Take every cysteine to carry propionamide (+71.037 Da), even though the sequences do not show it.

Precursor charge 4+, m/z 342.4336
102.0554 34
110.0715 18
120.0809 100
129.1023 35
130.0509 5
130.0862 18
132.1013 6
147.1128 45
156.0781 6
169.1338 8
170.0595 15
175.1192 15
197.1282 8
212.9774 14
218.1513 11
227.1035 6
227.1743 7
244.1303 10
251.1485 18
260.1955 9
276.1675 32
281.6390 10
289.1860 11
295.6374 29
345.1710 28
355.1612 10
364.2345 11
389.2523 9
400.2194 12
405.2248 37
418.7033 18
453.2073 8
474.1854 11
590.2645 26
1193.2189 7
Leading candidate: HISDHVFLEAAK
P(correct): 0.99
Lower-ranked matches: none found
Elemental formula: C62H95N17O18
Precursor mass error: +0.9 ppm
Intensity explained: 63%
Backbone bonds with an ion: 8 of 11
Organism: Bos taurus
Precursor neutral mass: 1365.705 Da
What each peak is:
102.06 E immonium
110.07 H immonium
120.08 F immonium
129.10 y(1)-H2O
130.09 y(1)-NH3
147.11 y(1)
218.15 y(2)
251.15 b(2)
289.19 y(3)
295.64 b(5) 2+
345.17 b(6) 2+
400.22 y(4)-H2O
418.70 b(7) 2+
453.21 b(4)
590.26 b(5)

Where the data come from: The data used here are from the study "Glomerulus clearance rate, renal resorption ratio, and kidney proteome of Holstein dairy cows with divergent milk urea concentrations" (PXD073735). Biological source: Bos taurus. Sample details: strain: German Holstein; material: kidney cortex and medulla; medium: total mixed ration, 15% crude protein. Digested with trypsin. Data were collected on Q Exactive HF.